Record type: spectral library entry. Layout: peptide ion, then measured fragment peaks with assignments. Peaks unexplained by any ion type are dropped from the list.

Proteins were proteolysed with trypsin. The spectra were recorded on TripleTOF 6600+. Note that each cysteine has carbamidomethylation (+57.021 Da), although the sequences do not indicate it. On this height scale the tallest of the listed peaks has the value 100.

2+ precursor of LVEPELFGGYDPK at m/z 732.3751
185.165 30 a2+
213.160 45 b2+
229.117 4 int VE
243.135 2 int EL
244.164 30 y2+
342.202 19 b3+
359.191 2 y3+
487.253 4 int PELF
579.273 3 y5+
636.297 25 y6+
681.373 4 b6+
783.364 21 y7+
828.442 4 b7+
896.447 10 y8+
1007.495 2 y9-H2O+
1025.490 4 y9+
1122.547 100 y10+
1233.583 8 y11-H2O+
1251.588 6 y11+
Chance of being right: 99%

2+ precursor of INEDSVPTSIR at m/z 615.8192
228.130 30 b2+
357.170 6 b3+
455.169 9 b4-NH3+
542.199 6 b5-NH3+
559.230 6 b5+
559.286 12 y10++
573.333 100 y5+
641.287 12 b6-NH3+
658.307 9 b6+
672.407 6 y6+
759.442 18 y7+
874.469 18 y8+
1003.511 42 y9+
1117.531 21 y10+
Chance of being right: 99%